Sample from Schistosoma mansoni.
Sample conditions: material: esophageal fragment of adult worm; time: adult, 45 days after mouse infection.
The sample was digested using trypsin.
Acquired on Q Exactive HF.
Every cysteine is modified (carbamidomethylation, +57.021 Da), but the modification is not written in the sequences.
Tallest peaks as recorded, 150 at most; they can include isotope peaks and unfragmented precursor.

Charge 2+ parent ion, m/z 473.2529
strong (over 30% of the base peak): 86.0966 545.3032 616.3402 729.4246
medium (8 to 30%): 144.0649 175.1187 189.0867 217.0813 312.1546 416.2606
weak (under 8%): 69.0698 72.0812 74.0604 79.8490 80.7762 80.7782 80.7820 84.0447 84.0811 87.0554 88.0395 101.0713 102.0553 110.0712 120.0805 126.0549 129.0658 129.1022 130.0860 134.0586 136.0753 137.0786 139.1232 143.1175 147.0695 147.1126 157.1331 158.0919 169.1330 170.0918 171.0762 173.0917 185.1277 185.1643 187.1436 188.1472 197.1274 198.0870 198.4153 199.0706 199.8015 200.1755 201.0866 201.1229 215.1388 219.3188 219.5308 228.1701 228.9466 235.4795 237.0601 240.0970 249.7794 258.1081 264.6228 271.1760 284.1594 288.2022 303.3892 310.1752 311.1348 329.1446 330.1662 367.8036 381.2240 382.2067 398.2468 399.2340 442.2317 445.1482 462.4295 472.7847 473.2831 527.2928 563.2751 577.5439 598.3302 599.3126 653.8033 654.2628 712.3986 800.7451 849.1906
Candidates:
* DTIAEQIR: 0.99
PTMs: none | Elemental formula: C39H68N12O15 | Precursor mass error: -1.5 ppm | Bond coverage: 6 of 7 | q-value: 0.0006 | Source protein: Coatomer subunit alpha (A0A5K4F234) | Location: 1157-1164 | Species: Schistosoma mansoni | Precursor neutral mass: 944.491 Da | Residues whose order the peaks leave open: D1-T2
Fragment ions: 175.1187: y1, 288.2022: y2, 416.2606: y3, 545.3032: y4, 616.3402: y5, 729.4246: y6, 217.0813: b2, 330.1662: b3, 158.0919: y1-NH3, 271.1760: y2-NH3, 399.2340: y3-NH3, 527.2928: y4-H2O, 598.3302: y5-H2O, 599.3126: y5-NH3, 712.3986: y6-NH3, 199.0706: b2-H2O, 312.1546: b3-H2O, 88.0395: a1, 189.0867: a2, 157.1331: int IA-CO, 173.0917: int AE-CO, 185.1277: int IA, 187.1436: int TI-CO, 197.1274: int TI-H2O, 201.0866: int AE, 215.1388: int TI, 240.0970: int EQ-H2O, 258.1081: int EQ, 311.1348: int AEQ-H2O, 329.1446: int AEQ, 442.2317: int IAEQ, 74.0604: imm T, 84.0447: imm E-H2O, 86.0966: imm L/I, 101.0713: imm Q, 102.0553: imm E, 188.1472: int TI-CO isotope